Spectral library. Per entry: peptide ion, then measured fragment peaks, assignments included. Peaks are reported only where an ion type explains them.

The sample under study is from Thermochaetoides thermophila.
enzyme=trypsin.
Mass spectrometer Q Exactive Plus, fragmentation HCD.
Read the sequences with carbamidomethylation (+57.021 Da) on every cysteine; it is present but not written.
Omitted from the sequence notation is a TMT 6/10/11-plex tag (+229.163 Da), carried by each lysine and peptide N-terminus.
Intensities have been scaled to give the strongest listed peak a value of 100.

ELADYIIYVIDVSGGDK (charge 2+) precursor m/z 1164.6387
230.170 64 whole tag
359.211 22 b1
376.275 47 y1
472.295 20 b2
543.330 27 b3
658.358 100 b4
692.377 42 y5
791.445 48 y6
821.421 64 b5
906.472 36 y7
934.507 75 b6
1019.557 18 y8
1047.593 40 b7
1118.624 20 y9
1210.651 27 b8
1281.684 39 y10
1309.715 20 b9
1670.915 18 y13
Chance of being right: 99%

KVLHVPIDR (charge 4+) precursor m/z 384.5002
110.071 58 H immonium
112.087 2 R-NH3 immonium
158.092 4 y1-NH3
175.118 33 y1
183.149 20 PI-CO internal
211.143 5 PI internal
229.118 2 ID internal
230.170 6 whole tag
250.644 21 y4^2
273.119 10 y2-NH3
290.145 14 y2
294.217 13 b1^2
312.885 1 b4^3
326.170 5 PID internal
343.751 51 b2^2
386.203 3 y3-NH3
400.293 100 b3^2
403.228 29 y3
468.822 44 b4^2
482.272 3 y4-H2O
483.254 9 y4-NH3
500.281 86 y4
559.430 2 a1
587.426 9 b1
599.350 3 y5
658.500 3 a2
686.495 10 b2
771.584 3 a3
799.579 14 b3
Chance of being right: 99%

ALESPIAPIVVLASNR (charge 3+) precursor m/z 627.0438
169.097 7 AP internal
175.118 7 y1
183.149 45 PI-CO internal
199.144 3 VV internal
211.144 34 PI internal
230.169 5 whole tag
282.180 6 PIA internal
289.162 4 y2
301.206 6 b1
310.212 23 PIV internal
376.193 14 y3
409.280 7 PIVV internal
414.290 9 b2
447.230 34 y4
484.796 7 y9^2
522.364 4 PIVVL internal
543.332 27 b3
560.313 48 y5
612.354 50 b4-H2O
630.364 100 b4
659.382 67 y6
709.407 4 b5-H2O
727.416 6 b5
758.450 84 y7
812.506 18 a6
840.501 64 b6
871.533 27 y8
883.543 11 a7
911.538 92 b7
968.586 100 y9
1039.623 17 y10
1121.673 7 b9
Chance of being right: 99%

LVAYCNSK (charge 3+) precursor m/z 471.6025
133.043 23 C(cam) immonium
136.075 55 Y immonium
230.170 17 whole tag
275.080 3 CN internal
315.258 4 a1
343.253 14 b1
360.680 2 y4-NH3^2
376.275 23 y1
414.326 3 a2
442.321 37 b2
445.296 3 y2-H2O
463.306 32 y2
485.364 6 a3
513.358 100 b3
559.340 4 y3-H2O
560.323 23 y3-NH3
577.349 33 y3
648.427 10 a4
676.422 31 b4
719.368 2 y4-H2O
720.353 15 y4-NH3
737.380 7 y4
808.458 2 a5
836.450 3 b5
Chance of being right: 99%